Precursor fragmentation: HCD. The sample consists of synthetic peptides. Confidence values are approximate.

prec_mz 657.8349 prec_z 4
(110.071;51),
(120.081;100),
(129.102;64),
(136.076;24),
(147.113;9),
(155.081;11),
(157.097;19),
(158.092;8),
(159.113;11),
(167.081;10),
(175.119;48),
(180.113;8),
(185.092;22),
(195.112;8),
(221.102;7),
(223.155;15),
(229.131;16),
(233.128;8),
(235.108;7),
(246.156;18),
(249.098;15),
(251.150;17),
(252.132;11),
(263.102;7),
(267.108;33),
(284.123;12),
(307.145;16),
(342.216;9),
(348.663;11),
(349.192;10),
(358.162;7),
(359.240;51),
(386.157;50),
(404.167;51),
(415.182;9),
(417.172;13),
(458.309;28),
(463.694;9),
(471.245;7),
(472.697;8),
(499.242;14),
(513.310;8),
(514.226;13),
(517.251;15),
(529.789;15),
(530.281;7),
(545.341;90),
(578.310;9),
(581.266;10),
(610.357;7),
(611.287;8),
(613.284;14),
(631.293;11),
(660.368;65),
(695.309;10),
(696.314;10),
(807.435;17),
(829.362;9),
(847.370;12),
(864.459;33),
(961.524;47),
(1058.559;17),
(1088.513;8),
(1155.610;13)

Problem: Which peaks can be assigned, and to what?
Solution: 175.12 y1; 246.16 y2; 359.24 y3; 458.31 y4; 545.34 y5; 660.37 y6; 807.44 y7; 864.46 y8; 1058.56 y10; 529.79 y10++; 1155.61 y11; 578.31 y11++; 267.11 b2; 404.17 b3; 517.25 b4; 631.29 b5; 847.37 b7; 158.09 y1-NH3; 229.13 y2-NH3; 342.22 y3-NH3; 249.10 b2-H2O; 386.16 b3-H2O; 499.24 b4-H2O; 613.28 b5-H2O; 307.15 b5-H2O++; 358.16 b6-NH3++; 829.36 b7-H2O; 415.18 b7-H2O++; 472.70 b8-NH3++; 155.08 int. PG; 157.10 int. PS-CO; 167.08 int. PS-H2O; 185.09 int. PS; 195.11 int. PP; 223.16 int. HI-CO; 235.11 int. FD-CO; 251.15 int. HI; 252.13 int. PPG; 263.10 int. FD; 514.23 int. PPGFD; 610.36 int. PSLKSP; 110.07 immonium H; 120.08 immonium F

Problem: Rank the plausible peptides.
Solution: EHHINTDNPSLKSPPPGFDSVIAR
Est. probability: 99%
Runners-up: n/a

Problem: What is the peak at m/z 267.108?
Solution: m/z 267.108, ion b2, the first 2 residues (EH), charge 1+.

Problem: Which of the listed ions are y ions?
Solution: y1, y2, y3, y4, y5, y6, y7, y8, y10 and y11.